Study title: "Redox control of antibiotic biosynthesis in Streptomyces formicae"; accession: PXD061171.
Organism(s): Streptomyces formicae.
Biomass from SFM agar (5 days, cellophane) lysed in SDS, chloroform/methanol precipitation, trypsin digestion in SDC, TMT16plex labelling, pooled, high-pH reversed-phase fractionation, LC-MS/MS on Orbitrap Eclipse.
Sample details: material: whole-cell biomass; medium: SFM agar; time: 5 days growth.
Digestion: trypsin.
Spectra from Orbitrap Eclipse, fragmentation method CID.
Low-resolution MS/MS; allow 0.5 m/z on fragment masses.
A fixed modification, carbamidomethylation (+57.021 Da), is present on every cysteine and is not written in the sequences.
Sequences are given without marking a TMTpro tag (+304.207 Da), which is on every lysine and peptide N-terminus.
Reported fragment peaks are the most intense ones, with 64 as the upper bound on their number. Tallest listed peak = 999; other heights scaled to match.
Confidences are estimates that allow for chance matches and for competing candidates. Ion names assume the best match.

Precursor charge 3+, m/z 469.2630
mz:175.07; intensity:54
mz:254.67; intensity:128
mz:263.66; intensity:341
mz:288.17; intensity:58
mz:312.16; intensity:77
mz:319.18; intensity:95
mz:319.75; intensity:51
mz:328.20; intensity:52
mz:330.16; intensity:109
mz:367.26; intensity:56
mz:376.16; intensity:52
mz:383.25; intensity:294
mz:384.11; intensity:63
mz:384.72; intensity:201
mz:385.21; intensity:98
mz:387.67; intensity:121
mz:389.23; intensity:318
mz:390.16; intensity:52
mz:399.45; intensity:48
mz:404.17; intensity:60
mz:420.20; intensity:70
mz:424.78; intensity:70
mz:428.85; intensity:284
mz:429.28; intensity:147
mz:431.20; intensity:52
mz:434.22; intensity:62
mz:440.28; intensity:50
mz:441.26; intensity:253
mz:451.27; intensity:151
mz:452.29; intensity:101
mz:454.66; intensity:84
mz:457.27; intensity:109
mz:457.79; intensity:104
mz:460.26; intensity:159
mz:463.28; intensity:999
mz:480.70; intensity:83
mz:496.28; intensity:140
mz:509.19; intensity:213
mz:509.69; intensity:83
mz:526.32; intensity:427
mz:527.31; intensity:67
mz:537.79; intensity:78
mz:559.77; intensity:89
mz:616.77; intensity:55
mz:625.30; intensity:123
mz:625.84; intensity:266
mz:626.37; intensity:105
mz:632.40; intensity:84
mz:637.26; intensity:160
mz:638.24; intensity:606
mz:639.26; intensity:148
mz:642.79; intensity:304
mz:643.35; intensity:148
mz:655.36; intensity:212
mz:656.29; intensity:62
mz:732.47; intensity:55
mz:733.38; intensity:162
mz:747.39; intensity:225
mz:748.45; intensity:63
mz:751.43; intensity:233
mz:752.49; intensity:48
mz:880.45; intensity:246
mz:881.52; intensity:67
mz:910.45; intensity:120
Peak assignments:
175.07,y_1 +R
288.17,y_2 +L
389.23,y_3 +T
526.32,y_4 +H
263.66,y_4++
655.36,y_5 +E
328.20,y_5++
384.72,y_6++ +L
638.24,b_3 +FGE
751.43,b_4 +L
880.45,b_5 +E
559.77,b_7++ +HT
733.38,b_4-H2O
367.26,b_4-H2O++
319.18,y_5-H2O++ or y_8+++
509.19,b_2 or b_6++
463.28,precursor-H2O+++
390.16,y_3 13C
527.31,y_4 13C
639.26,b_3 13C
656.29,y_5 13C
752.49,b_4 13C
881.52,b_5 13C
Match: FGELEHTLR
Probability correct: 99%
Modified residues: only the fixed ones | Chemical formula: C57[13C]7H101N15[15N]2O18 | Theoretical neutral mass: 1404.7686 Da | Error: -1.0 ppm | Bond coverage: 6 of 8 | Species: Streptomyces formicae | Precursor neutral mass: 1404.767 Da | Termini: one end was not made by the enzyme